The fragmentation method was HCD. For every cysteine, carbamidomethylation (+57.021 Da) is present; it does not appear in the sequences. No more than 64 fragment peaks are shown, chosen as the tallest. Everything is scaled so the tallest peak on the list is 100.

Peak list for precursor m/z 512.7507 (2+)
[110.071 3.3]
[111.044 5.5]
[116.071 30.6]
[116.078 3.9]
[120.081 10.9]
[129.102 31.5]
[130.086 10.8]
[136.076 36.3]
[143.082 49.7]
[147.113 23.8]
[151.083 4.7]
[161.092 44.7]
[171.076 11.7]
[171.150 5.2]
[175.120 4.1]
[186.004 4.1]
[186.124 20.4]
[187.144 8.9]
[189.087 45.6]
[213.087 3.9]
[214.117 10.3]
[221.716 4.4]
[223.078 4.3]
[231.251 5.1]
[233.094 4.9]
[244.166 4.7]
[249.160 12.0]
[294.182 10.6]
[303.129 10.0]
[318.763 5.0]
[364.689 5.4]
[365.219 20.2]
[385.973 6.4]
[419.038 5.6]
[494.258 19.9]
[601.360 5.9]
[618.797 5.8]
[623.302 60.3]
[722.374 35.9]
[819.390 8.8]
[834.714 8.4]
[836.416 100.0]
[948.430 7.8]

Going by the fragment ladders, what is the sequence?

With a charge of 2+, the precursor at m/z 512.7507 amounts to 1023.487 Da as a neutral molecule.

y series, C-terminal end first, starting from the mass of water plus a proton (19.018):
y1 147.113: +128.095 = K
y2 294.182: +147.069 = F
y3 365.219: +71.037 = A
y4 494.258: +129.039 = E
y5 623.302: +129.044 = E
y6 722.374: +99.072 = V
y7 836.416: +114.042 = N
From the last y ion up to MH+: 188.08 = a gap consistent with G + M, or S + T

From a start of one proton (1.007), the b ions read from the N-terminal end:
b2 189.087: +188.080 = a gap consistent with G + M, or S + T
b3 303.129: +114.042 = N

That gives [188.080 Da]NVEEAFK; these steps do not settle the rest.

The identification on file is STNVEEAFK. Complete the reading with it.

188.080 Da is ST, whose residues add up to 188.080.
The whole peptide comes to 1023.487 Da, against 1023.487 measured.

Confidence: 0.99
Fragment matches: 120.081 -> immonium F | 129.102 -> y(1)-H2O | 130.086 -> y(1)-NH3 | 147.113 -> y(1) | 161.092 -> a(2) | 171.076 -> b(2)-H2O | 186.124 -> internal-NV-CO | 189.087 -> b(2) | 214.117 -> internal-NV | 294.182 -> y(2) | 303.129 -> b(3) | 365.219 -> y(3) | 494.258 -> y(4) | 623.302 -> y(5) | 722.374 -> y(6) | 819.390 -> y(7)-NH3 | 836.416 -> y(7)